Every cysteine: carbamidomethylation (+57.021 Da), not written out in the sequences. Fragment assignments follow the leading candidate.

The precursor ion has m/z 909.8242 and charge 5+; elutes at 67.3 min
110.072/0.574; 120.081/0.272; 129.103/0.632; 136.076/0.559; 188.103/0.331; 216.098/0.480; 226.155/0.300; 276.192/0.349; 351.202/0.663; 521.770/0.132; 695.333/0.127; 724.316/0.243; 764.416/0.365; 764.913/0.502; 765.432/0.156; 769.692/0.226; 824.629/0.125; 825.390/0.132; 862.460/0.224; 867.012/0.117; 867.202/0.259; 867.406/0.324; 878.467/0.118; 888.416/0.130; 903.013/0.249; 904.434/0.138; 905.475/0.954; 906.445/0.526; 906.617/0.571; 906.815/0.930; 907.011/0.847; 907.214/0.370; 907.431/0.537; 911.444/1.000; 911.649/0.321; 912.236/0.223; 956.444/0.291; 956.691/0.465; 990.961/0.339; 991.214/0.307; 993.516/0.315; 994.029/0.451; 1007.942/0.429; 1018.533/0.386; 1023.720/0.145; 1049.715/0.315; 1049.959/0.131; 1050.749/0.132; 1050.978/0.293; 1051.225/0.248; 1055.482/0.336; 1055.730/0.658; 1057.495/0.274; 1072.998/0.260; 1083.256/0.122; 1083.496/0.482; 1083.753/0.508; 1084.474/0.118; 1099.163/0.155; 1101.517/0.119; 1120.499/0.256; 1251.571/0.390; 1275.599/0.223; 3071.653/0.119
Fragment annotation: 905.475 -> y9, 351.202 -> y3, 129.103 -> y1-H2O, 110.072 -> imm(H), 136.076 -> imm(Y), 216.098 -> b2, 1007.942 -> y18^2, 1251.571 -> b11, 188.103 -> a2, 867.406 -> b15^2, 120.081 -> imm(F), 1120.499 -> b10-H2O, 724.316 -> b6, 521.770 -> y10^2, 695.333 -> y7
Match: NTLEEHPETSLPKQEVYDEYKSYCDNLGYHPLSAADFGK (0.60)
Neutral mass: 4544.085 Da

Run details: The analysed material came from Homo sapiens. The sample: extract: whole proteome; method: triplex SILAC (light/medium/heavy), basic reversed-phase fractionation, Q Exactive; silac mix: light DMSO, medium lenalidomide 1 uM, heavy lenalidomide 10 uM; fraction: 06. Digestion: trypsin. Tandem mass spectra were obtained by HCD.